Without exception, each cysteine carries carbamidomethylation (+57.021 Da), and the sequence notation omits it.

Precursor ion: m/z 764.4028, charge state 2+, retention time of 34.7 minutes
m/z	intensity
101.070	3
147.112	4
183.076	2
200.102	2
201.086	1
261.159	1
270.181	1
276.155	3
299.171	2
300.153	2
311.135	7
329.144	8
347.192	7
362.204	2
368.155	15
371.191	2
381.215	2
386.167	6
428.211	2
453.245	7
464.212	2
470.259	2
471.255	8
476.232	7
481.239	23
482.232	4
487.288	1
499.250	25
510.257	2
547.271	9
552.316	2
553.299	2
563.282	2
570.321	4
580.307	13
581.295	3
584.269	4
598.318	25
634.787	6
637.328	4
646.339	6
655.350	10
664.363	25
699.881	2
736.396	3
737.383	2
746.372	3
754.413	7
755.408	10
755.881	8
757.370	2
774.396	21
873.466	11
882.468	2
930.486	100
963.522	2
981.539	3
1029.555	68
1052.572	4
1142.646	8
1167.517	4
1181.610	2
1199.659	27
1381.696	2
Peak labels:
- Q immonium, 101.070
- y1, 147.112
- b2-H2O, 183.076
- int(AQ), 200.102
- b2, 201.086
- int(GLV), 270.181
- y2, 276.155
- int(QGL), 299.171
- int(VAE), 300.153
- b3-H2O, 311.135
- b3, 329.144
- y3, 347.192
- b4-H2O, 368.155
- int(VAEA), 371.191
- b4, 386.167
- int(QVAE), 428.211
- a5, 471.255
- y4, 476.232
- b5-H2O, 481.239
- b5, 499.250
- y5, 547.271
- a6, 570.321
- b6-H2O, 580.307
- b6-NH3, 581.295
- b6, 598.318
- b7-H2O, 637.328
- y6, 646.339
- y13++, 664.363
- y14++, 699.881
- b8-H2O, 736.396
- b8-NH3, 737.383
- b8, 754.413
- y7-NH3, 757.370
- y7, 774.396
- y8, 873.466
- b9, 882.468
- y9, 930.486
- b10-H2O, 963.522
- b10, 981.539
- y10, 1029.555
- b11, 1052.572
- y11, 1142.646
- b12, 1181.610
- y12, 1199.659
- b14, 1381.696
Assignment: EAQGLVGVQVAEAEK 0.99
Elemental formula: C65H110N18O24 | Theoretical neutral mass: 1526.7940 Da | Mass error: -2.0 ppm | Cleavages seen: 14 of 14 | Neutral mass: 1526.791 Da

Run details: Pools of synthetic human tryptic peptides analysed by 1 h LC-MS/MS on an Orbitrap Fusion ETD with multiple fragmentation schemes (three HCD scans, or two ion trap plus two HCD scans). The sample: run type: standard. Fragmentation = HCD. Origin: chemical peptide synthesis.